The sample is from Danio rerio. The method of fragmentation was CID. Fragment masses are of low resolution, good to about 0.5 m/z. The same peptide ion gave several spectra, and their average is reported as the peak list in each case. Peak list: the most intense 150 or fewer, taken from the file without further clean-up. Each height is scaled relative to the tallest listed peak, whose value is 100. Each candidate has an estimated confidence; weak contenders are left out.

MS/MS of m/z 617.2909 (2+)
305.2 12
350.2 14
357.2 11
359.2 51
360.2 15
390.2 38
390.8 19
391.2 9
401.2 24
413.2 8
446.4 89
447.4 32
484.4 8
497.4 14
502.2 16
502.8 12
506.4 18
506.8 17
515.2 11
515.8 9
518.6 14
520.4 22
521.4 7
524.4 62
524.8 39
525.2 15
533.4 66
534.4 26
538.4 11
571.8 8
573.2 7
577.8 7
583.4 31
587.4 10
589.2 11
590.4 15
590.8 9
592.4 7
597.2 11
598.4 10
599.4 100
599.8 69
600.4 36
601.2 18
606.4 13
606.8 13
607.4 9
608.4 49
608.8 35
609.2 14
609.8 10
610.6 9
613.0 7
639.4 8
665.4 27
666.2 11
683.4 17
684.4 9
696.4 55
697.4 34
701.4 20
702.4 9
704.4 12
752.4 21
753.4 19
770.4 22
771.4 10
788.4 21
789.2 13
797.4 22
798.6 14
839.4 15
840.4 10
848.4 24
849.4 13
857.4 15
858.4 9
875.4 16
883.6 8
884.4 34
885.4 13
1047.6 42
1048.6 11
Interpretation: SVYSTYSSPSR
Est. probability: 99%
Molecular formula: C53H80N14O20
Theoretical neutral mass: 1232.5673 Da
Order not shown by the fragments: S1-V2, P9-R11
Ions assigned: 350.2 b3, 359.2 y3, 360.2 y3 iso1, 446.4 y4, 447.4 y4 iso1, 524.4 y9 2+, 533.4 y5, 534.4 y5 iso1, 538.4 b5, 608.4 precursor-H2O 2+, 683.4 b6-H2O, 684.4 b6-H2O iso1, 696.4 y6, 701.4 b6, 702.4 b6 iso1, 770.4 b7-H2O, 771.4 b7-H2O iso1, 788.4 b7, 797.4 y7, 798.6 y7 iso1, 857.4 b8-H2O, 858.4 b8-H2O iso1, 875.4 b8, 884.4 y8, 885.4 y8 iso1, 1047.6 y9, 1048.6 y9 iso1